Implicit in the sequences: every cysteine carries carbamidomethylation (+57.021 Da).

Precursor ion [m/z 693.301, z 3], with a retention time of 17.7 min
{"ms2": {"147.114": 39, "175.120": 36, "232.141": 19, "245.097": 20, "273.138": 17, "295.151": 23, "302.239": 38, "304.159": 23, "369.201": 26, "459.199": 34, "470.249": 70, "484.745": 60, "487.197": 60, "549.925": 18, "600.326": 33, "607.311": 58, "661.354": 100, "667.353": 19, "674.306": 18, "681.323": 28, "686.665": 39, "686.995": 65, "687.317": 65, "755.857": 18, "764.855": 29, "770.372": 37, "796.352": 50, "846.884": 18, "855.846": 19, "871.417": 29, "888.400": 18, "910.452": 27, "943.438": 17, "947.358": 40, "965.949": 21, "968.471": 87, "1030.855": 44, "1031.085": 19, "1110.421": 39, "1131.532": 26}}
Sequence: DAYHPM[+15.9949]SEYPTYHTHGR (prob. 99%)
Theoretical neutral mass: 2076.8748 Da; Explained intensity: 52%; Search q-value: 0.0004; From protein: Mucin-1 (MUC1, A0A9L0TKZ3); Organism: Equus caballus; Neutral mass: 2076.881 Da; Order not shown by the fragments: D1-H4, P5-M6, S7-E8
Peak identities:
y1	175.12
y2	232.14
int(PM[+15.9949])	245.10
y5-18^2	295.15
y5^2	304.16
y3	369.20
a4	459.20
y4	470.25
y8^2	484.75
b4	487.20
y5	607.31
y11^2	674.31
y6	770.37
y13^2	796.35
y7	871.42
b8	947.36
y8	968.47
b9	1110.42
y9	1131.53

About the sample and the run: The specimen is from Equus caballus. Recorded for this sample: material: airway mucus from bronchoalveolar lavage fluid; extract: Alcian Blue precipitated mucus pellet, FASP tryptic digest. Digested with trypsin. MS2 spectra: HCD, acquired on Q Exactive HF.